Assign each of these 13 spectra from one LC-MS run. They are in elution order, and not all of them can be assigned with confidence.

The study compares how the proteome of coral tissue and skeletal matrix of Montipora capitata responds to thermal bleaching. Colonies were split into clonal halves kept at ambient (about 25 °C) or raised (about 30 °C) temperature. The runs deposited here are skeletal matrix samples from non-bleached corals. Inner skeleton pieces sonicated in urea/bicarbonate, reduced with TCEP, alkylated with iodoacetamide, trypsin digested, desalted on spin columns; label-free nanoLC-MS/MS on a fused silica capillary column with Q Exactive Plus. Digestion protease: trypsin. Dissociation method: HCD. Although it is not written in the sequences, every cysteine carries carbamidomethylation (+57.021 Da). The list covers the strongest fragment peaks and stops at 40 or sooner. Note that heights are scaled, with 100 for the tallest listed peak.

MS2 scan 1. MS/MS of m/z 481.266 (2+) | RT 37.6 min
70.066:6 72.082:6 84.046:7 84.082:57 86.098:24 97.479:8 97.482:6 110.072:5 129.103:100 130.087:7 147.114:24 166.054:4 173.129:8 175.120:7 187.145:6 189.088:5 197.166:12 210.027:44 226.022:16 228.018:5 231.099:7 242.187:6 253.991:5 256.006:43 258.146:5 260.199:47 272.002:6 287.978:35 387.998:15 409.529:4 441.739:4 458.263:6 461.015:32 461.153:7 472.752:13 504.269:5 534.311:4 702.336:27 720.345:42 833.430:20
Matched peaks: y(1) at 147.11 | y(2) at 260.20 | y(4) at 504.27 | y(6) at 720.35 | y(7) at 833.43 | b(2) at 242.19 | b(4) at 458.26 | b(6) at 702.34 | y(1)-H2O at 129.10 | y(1)-NH3 at 130.09 | parent-NH3++ at 472.75 | internal TDED at 461.15 | Imm-E-H2O at 84.05 | Imm-K-NH3 at 84.08 | Imm-L/I at 86.10
Shortlist:
- KITDEDLK	secure
Theoretical neutral mass: 960.5128 Da | Matched intensity: 57%

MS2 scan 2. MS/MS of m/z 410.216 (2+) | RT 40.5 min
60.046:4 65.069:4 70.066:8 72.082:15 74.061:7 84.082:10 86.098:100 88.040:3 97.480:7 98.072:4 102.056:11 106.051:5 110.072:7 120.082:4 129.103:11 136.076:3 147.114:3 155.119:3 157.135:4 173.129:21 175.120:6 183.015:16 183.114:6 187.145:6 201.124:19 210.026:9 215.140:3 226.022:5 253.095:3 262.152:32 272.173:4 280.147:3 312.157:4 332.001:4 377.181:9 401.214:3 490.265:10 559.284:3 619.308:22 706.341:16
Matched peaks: y(1) at 175.12 | y(2) at 262.15 | y(3) at 377.18 | y(4) at 490.27 | y(5) at 619.31 | y(6) at 706.34 | b(2) at 201.12 | b(2)-H2O at 183.11 | b(3)-H2O at 312.16 | a(2) at 173.13 | parent-H2O++ at 401.21 | Imm-S at 60.05 | Imm-L/I at 86.10 | Imm-D at 88.04 | Imm-E at 102.06
Shortlist:
- LSELDSR	probable
- LSLEDSR	outside chance
The fragments do not clearly separate these candidates.
Theoretical neutral mass: 818.4134 Da | Matched intensity: 64%

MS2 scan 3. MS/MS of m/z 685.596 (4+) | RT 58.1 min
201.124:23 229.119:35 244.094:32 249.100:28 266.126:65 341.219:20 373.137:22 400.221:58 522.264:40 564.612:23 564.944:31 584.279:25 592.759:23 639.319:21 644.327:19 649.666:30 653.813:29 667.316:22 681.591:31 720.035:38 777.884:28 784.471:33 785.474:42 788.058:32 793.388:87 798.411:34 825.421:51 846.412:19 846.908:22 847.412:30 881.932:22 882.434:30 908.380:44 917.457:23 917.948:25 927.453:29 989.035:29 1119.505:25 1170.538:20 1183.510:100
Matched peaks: y(5) at 584.28 | y(7) at 825.42 | y(13)++ at 777.88 | y(14)++ at 846.41 | y(14)+++ at 564.61 | y(15)++ at 881.93 | y(16)++ at 917.46 | y(17)+++ at 649.67 | b(2) at 266.13 | b(7) at 793.39 | b(2)-NH3 at 249.10 | internal QLV at 341.22 | y(14)+++ isotope at 564.94 | y(14)++ isotope at 846.91 | y(14)++ 2nd isotope at 847.41 | y(15)++ isotope at 882.43
Shortlist:
- HQLVEADIAAHEDRITDLQAQTQH	probable
Theoretical neutral mass: 2738.3372 Da | Matched intensity: 40%

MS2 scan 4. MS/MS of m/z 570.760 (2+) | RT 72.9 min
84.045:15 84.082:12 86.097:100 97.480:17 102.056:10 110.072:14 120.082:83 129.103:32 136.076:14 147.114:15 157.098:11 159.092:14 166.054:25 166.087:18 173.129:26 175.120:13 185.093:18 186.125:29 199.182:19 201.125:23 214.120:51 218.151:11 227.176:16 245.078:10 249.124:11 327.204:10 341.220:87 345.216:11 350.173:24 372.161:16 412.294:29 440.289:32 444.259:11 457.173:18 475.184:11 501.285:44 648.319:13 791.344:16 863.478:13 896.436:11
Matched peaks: none
Shortlist: none found

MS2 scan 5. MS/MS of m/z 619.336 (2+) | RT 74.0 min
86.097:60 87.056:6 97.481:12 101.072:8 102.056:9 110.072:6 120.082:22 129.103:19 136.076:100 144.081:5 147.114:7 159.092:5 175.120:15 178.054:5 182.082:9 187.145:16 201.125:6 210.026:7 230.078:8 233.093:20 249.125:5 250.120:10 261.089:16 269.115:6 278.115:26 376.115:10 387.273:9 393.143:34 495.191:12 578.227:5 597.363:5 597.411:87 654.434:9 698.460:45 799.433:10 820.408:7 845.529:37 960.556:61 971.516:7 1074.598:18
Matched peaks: y(1) at 175.12 | y(3) at 387.27 | y(5) at 597.41 | y(6) at 698.46 | y(7) at 845.53 | y(8) at 960.56 | y(9) at 1074.60 | b(2) at 278.12 | b(3) at 393.14 | b(2)-NH3 at 261.09 | b(3)-NH3 at 376.12 | a(2) at 250.12 | internal ND at 230.08 | internal FT at 249.13 | Imm-L/I at 86.10 | Imm-N at 87.06 | Imm-F at 120.08 | Imm-Y at 136.08
Shortlist:
- YNDFTPILVR	secure
Theoretical neutral mass: 1236.6503 Da | Matched intensity: 74%

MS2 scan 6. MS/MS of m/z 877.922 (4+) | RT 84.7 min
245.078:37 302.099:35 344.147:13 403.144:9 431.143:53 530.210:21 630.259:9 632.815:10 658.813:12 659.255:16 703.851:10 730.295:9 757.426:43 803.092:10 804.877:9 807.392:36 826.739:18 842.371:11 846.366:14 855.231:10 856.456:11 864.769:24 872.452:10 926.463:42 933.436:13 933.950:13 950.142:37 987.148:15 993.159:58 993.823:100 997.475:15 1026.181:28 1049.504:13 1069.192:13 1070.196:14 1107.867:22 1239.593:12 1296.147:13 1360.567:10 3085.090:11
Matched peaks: y(7) at 757.43 | y(8) at 872.45 | y(12)++ at 703.85 | y(16)++ at 933.44 | y(17)++ at 997.48 | y(21)++ at 1239.59 | y(21)+++ at 826.74 | y(22)++ at 1296.15 | y(23)+++ at 926.46 | y(24)+++ at 950.14 | y(25)+++ at 993.16 | y(26)+++ at 1026.18 | y(27)+++ at 1069.19 | b(3) at 302.10 | b(4) at 431.14 | b(5) at 530.21 | b(6) at 659.26 | b(7) at 730.30 | internal DE at 245.08 | internal DEV at 344.15
Shortlist:
- DADEVEAWINEKLQIACDENYKDPTNLQGK as its M+2 isotope	probable
Theoretical neutral mass: 3505.6307 Da | Matched intensity: 58%

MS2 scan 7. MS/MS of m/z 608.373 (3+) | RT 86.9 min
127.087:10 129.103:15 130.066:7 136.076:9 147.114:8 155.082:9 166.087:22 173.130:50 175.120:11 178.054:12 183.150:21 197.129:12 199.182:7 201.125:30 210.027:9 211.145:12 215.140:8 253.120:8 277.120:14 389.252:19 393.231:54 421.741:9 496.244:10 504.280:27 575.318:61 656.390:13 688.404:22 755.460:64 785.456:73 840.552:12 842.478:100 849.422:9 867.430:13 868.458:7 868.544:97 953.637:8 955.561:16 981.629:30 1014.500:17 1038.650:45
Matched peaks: y(1) at 175.12 | y(3) at 389.25 | y(4) at 504.28 | y(5) at 575.32 | y(6) at 688.40 | y(7) at 785.46 | y(7)++ at 393.23 | y(8) at 842.48 | y(8)++ at 421.74 | y(9) at 955.56 | b(6) at 656.39 | b(7) at 755.46 | b(8) at 868.54 | b(9) at 981.63 | b(10) at 1038.65 | a(8) at 840.55 | a(9) at 953.64 | internal GP-CO at 127.09 | internal GP at 155.08 | internal PI-CO at 183.15 | internal PV at 197.13 | internal PI at 211.15 | internal IT at 215.14
Shortlist:
- GFVRPVVLLGPIADITR	secure
Theoretical neutral mass: 1822.0829 Da | Matched intensity: 75%

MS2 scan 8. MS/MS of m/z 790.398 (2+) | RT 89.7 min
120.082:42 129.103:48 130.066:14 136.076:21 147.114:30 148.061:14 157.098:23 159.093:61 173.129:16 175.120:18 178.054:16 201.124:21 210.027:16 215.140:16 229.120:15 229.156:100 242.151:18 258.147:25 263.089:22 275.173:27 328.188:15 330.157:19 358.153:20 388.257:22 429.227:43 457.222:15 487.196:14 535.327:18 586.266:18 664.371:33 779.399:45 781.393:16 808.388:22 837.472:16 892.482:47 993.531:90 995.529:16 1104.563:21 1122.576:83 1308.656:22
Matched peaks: y(1) at 147.11 | y(2) at 275.17 | y(3) at 388.26 | y(4) at 535.33 | y(5) at 664.37 | y(6) at 779.40 | y(7) at 892.48 | y(8) at 993.53 | y(9) at 1122.58 | y(10) at 1308.66 | b(2) at 157.10 | b(5) at 457.22 | b(6) at 586.27 | y(2)-NH3 at 258.15 | y(9)-H2O at 1104.56 | a(2) at 129.10 | a(5) at 429.23 | internal LD-CO at 201.12 | internal TL at 215.14 | internal LD at 229.12 | internal LQ at 242.15 | internal GGGW at 358.15 | Imm-F at 120.08 | Imm-W at 159.09
Shortlist:
- VGGGWETLDEFLQK as its M+1 isotope	secure
Theoretical neutral mass: 1577.7726 Da | Matched intensity: 69%

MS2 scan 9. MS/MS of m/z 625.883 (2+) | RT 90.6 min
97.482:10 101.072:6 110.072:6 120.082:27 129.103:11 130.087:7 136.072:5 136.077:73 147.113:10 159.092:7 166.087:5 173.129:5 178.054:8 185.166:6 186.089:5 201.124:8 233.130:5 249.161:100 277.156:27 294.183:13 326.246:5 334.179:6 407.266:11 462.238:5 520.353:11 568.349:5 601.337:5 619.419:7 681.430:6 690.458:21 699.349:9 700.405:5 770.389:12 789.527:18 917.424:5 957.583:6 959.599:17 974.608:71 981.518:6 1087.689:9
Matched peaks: y(1) at 147.11 | y(2) at 294.18 | y(3) at 407.27 | y(4) at 520.35 | y(5) at 619.42 | y(6) at 690.46 | y(7) at 789.53 | y(9) at 974.61 | y(10) at 1087.69 | b(2) at 277.16 | b(3) at 334.18 | b(4) at 462.24 | b(9) at 957.58 | y(1)-H2O at 129.10 | y(1)-NH3 at 130.09 | a(2) at 249.16 | internal GQ at 186.09 | internal VLL at 326.25 | Imm-Q at 101.07 | Imm-F at 120.08 | Imm-Y at 136.08
Shortlist:
- YLGQVAVLLFK	secure
Theoretical neutral mass: 1249.7434 Da | Matched intensity: 77%

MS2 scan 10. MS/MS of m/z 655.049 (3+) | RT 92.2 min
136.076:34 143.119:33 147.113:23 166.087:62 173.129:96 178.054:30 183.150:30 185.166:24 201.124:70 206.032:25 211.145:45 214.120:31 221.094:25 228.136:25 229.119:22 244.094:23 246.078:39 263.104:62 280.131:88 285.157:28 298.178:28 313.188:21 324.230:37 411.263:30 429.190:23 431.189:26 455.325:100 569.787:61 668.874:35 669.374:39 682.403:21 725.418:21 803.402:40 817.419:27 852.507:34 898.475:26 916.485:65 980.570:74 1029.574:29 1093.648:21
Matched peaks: y(6) at 682.40 | y(8) at 852.51 | y(10) at 980.57 | y(11) at 1093.65 | y(14)++ at 668.87 | y(15)++ at 725.42 | b(2) at 201.12 | a(2) at 173.13 | internal GDA at 244.09 | internal VVN at 313.19 | y(14)++ isotope at 669.37
Shortlist:
- TVVNVLGDAIGAGIVAHLSR as its M+1 isotope	probable
Theoretical neutral mass: 1961.1058 Da | Matched intensity: 29%

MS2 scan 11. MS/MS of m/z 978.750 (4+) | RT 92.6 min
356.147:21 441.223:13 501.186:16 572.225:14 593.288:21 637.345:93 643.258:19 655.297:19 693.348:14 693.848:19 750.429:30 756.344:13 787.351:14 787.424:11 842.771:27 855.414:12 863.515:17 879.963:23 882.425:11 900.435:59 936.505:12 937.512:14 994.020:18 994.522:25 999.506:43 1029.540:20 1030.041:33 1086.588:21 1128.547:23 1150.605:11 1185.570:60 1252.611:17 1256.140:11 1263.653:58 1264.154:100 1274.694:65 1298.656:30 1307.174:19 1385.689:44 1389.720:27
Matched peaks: y(6) at 787.42 | y(8) at 999.51 | y(9) at 1128.55 | y(11) at 1385.69 | y(11)++ at 693.35 | y(14)++ at 879.96 | b(21)++ at 1264.15 | y(11)++ isotope at 693.85
Shortlist:
- FLNNSYFAYHLDEKPTVNIIFKEEDPPKCLNR	outside chance

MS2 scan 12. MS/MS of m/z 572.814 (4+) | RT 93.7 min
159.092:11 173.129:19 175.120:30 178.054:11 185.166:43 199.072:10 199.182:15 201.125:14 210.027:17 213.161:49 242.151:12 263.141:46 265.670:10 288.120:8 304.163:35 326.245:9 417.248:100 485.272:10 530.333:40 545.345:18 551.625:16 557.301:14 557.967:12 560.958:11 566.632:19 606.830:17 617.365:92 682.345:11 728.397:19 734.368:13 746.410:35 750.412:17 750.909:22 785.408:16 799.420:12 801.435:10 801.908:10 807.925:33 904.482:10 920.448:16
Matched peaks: y(1) at 175.12 | y(2) at 304.16 | y(3) at 417.25 | y(4) at 530.33 | y(4)++ at 265.67 | y(5) at 617.37 | y(6) at 746.41 | y(8) at 904.48 | b(2) at 213.16 | b(3) at 326.25 | b(7) at 785.41 | b(11)++ at 606.83 | y(6)-H2O at 728.40 | a(2) at 185.17 | internal SL-CO at 173.13 | internal SL at 201.13 | internal IQ at 242.15 | internal SAE at 288.12
Shortlist:
- VLIQSDELAKDVASAESLLER as its M+2 isotope	secure
Theoretical neutral mass: 2285.2115 Da | Matched intensity: 61%

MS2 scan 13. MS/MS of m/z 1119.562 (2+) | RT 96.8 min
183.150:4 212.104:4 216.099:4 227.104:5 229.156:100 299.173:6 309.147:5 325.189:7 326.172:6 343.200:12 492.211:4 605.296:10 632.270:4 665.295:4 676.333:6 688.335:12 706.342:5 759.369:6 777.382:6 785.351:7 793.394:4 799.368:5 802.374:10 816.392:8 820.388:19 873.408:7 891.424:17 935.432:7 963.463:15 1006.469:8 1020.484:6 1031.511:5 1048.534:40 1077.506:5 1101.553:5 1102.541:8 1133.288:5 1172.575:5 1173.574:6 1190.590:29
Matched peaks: y(2) at 229.16 | y(3) at 343.20 | y(10) at 1048.53 | b(3) at 299.17 | b(8) at 816.39 | b(9) at 963.46 | b(10) at 1020.48 | b(12) at 1190.59 | y(3)-H2O at 325.19 | y(3)-NH3 at 326.17 | y(10)-NH3 at 1031.51 | b(8)-NH3 at 799.37 | b(12)-H2O at 1172.58 | b(12)-NH3 at 1173.57 | internal NP at 212.10 | internal TN at 216.10 | internal PE at 227.10 | internal PGSSY at 492.21 | internal PGSSYL at 605.30 | internal PESGFF at 665.30
Shortlist:
- AINPESGFFGVAPGSSYLTNPI	probable
Theoretical neutral mass: 2237.1004 Da | Matched intensity: 65%